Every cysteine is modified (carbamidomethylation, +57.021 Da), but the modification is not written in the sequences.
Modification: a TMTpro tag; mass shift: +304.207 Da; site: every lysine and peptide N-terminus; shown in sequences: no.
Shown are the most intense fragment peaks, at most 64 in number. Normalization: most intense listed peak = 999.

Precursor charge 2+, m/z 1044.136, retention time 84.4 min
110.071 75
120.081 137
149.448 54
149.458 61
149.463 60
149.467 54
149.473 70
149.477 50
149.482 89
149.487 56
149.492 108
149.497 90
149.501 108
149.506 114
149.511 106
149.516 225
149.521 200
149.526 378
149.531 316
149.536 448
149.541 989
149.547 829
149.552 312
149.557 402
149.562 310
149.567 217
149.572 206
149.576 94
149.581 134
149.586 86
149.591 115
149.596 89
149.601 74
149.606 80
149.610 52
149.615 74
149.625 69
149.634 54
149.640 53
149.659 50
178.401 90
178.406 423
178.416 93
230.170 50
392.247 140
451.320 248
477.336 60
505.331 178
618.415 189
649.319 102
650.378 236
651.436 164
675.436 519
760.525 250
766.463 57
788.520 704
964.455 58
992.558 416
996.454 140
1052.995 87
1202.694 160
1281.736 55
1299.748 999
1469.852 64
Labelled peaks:
392.247	b1+
451.320	y1+
477.336	a2+
505.331	b2+
618.415	b3+
649.319	int. PPLPED
650.378	y9++
651.436	y3+
675.436	b4+
760.525	a5+
766.463	y4+
788.520	b5+
992.558	y6+
1202.694	y8+
1281.736	y9-H2O+
1299.748	y9+
1469.852	y11+
Possible identities:
#1 SILGLPPLPEDSIK (confident)
Theoretical neutral mass: 2086.2535 Da | Share of listed intensity explained: 36% | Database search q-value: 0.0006 | From protein: Striatin-interacting protein 1 (STRIP1, Q5VSL9) | Location: 313-326 | Observed mass: 2086.257 Da

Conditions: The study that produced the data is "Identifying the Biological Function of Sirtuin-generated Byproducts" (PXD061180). The sample is from Homo sapiens. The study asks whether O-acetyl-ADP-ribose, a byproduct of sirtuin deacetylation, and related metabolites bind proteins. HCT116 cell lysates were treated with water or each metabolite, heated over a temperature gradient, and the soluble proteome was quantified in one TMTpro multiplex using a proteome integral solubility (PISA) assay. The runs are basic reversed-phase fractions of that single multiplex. Peptides were generated by digestion with trypsin. MS2 spectra: HCD, acquired on Orbitrap Fusion Lumos.